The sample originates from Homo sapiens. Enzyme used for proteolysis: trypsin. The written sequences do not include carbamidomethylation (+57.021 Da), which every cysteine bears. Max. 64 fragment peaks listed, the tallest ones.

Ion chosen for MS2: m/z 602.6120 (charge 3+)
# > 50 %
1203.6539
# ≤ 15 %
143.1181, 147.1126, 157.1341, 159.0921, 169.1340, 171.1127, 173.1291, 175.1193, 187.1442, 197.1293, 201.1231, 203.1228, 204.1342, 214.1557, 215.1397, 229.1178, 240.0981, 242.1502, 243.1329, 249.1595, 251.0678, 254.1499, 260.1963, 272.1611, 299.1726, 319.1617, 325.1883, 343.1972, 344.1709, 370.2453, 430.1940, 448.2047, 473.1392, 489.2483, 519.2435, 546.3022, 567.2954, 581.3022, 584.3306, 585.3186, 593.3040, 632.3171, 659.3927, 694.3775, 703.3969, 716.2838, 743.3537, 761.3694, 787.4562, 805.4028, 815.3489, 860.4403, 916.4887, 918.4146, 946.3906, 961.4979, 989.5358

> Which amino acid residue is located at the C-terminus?
It is lysine (K).

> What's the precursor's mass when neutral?
Using (m/z − 1.00728) × 3, the mass is 1804.814 Da.

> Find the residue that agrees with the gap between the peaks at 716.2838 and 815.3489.
Spacing 99.0651 -> valine (V), residue mass 99.0684.

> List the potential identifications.
EERGDEVMVELAEN[+0.9840]GK (confidence 0.99)

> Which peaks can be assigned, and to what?
y1 147.1126, y2 204.1342, y3 319.1617, y4 448.2047, y5 519.2435, y6 632.3171, y7 761.3694, y8 860.4403, b6 716.2838, b7 815.3489, b8 946.3906, y4-H2O 430.1940, y7-H2O 743.3537

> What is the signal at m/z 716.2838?
m/z 716.2838 = b6; the first 6 residues (EERGDE), charge 1+.

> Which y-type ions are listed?
y1, y2, y3, y4, y5, y6, y7 and y8.